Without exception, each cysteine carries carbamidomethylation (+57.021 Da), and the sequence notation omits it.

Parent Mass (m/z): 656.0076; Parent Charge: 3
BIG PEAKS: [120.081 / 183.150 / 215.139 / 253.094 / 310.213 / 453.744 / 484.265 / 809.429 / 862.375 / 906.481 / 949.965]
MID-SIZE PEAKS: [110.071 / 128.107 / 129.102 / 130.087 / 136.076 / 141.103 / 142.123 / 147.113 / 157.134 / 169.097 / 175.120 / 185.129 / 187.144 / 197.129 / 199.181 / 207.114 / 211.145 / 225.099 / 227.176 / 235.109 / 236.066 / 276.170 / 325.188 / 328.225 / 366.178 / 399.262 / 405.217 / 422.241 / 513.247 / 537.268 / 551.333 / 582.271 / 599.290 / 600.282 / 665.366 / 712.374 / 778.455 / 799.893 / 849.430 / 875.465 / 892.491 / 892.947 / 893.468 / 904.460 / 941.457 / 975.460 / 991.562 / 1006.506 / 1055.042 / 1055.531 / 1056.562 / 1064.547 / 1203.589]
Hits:
* DHIFSFDLVNIKDFQK | 99%
Mods: none | Formula: C92H136N22O26 | Explained intensity: 33% | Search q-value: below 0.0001 | Protein match: Semaphorin-3A (SEMA3A, Q14563) | Organism: Homo sapiens | Precursor neutral mass: 1965.001 Da
Peak labels: 110.071 = imm. H; 120.081 = imm. F; 129.102 = y(1)-H2O; 130.087 = y(1)-NH3; 147.113 = y(1); 225.099 = a(2); 253.094 = b(2); 366.178 = b(3); 405.217 = y(3)-NH3; 422.241 = y(3); 513.247 = b(4); 537.268 = y(4); 582.271 = b(5)-H2O; 600.282 = b(5); 665.366 = y(5); 778.455 = y(6); 862.375 = b(7); 875.465 = y(7)-NH3; 892.491 = y(7); 975.460 = b(8); 991.562 = y(8)

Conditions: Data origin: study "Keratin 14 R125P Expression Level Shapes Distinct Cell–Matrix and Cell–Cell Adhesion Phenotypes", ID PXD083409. organism=Homo sapiens. Conditions of this sample: material: integrin adhesion complexes from keratinocytes; time: 72 h culture; extract: DTBP-crosslinked integrin adhesion complex isolation, in-gel trypsin digestion. The digest was prepared with trypsin. Data were collected on Q Exactive HF.